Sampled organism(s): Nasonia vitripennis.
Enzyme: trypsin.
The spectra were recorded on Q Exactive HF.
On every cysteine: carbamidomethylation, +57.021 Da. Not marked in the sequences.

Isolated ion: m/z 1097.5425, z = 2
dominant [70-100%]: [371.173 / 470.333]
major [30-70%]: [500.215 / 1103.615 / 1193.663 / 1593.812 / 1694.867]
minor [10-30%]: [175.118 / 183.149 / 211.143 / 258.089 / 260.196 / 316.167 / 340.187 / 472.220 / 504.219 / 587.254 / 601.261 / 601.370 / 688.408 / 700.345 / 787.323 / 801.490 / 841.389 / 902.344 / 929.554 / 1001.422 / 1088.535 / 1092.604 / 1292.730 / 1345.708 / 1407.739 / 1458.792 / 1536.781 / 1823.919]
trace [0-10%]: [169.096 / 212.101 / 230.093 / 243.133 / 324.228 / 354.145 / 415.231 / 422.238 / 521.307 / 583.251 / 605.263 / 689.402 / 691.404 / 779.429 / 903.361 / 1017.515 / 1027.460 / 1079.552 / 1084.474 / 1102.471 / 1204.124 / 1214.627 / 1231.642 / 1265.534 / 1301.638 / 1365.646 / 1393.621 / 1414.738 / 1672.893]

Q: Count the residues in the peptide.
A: 19 residues long.

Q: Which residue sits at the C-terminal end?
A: It is lysine (K).

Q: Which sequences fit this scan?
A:
* CPLETGEDVTYQLSMPILK (confidence 99%)

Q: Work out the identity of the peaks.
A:
* 183.149 = int PL-CO
* 211.143 = int PL
* 230.093 = a2
* 243.133 = int LE
* 258.089 = b2
* 260.196 = y2
* 324.228 = int PIL
* 340.187 = int PLE
* 371.173 = b3
* 470.333 = y4
* 472.220 = a4
* 500.215 = b4
* 583.251 = b5-H2O
* 601.261 = b5
* 601.370 = y5
* 688.408 = y6
* 787.323 = b7
* 801.490 = y7
* 902.344 = b8
* 929.554 = y8
* 1001.422 = b9
* 1017.515 = y18 2+
* 1084.474 = b10-H2O
* 1088.535 = precursor-H2O 2+
* 1092.604 = y9
* 1102.471 = b10
* 1193.663 = y10
* 1265.534 = b11
* 1292.730 = y11
* 1393.621 = b12
* 1407.739 = y12
* 1536.781 = y13
* 1593.812 = y14
* 1694.867 = y15
* 1823.919 = y16